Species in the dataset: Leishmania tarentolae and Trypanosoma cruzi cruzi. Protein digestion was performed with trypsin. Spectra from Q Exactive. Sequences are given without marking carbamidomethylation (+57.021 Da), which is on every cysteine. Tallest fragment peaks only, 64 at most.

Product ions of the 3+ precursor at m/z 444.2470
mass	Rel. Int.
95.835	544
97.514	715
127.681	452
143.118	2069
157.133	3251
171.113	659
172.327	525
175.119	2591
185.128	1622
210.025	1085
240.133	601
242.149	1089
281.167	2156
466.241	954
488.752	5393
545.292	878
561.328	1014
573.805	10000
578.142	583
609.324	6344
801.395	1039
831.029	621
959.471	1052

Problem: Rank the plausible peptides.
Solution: LAGISAAADVMRR (99%)

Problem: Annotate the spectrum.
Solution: GI-CO internal at 143.12; a2 at 157.13; GI internal at 171.11; y1 at 175.12; b2 at 185.13; b3 at 242.15; y4++ at 281.17; y9++ at 488.75; y10++ at 545.29; y4 at 561.33; y11++ at 573.81; y12++ at 609.32; y7-NH3 at 801.40; y9-NH3 at 959.47

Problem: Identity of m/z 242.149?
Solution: The peak at m/z 242.149 comes from b3, that is, the first 3 residues (LAG), charge 1+.

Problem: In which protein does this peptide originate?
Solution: Uncharacterized protein (C3747_264g21, A0A2V2VJD3, Trypanosoma cruzi), residues 192 to 204; number of other genes with the same peptide: 2.

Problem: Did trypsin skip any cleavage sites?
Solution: 1 left uncut: after R12.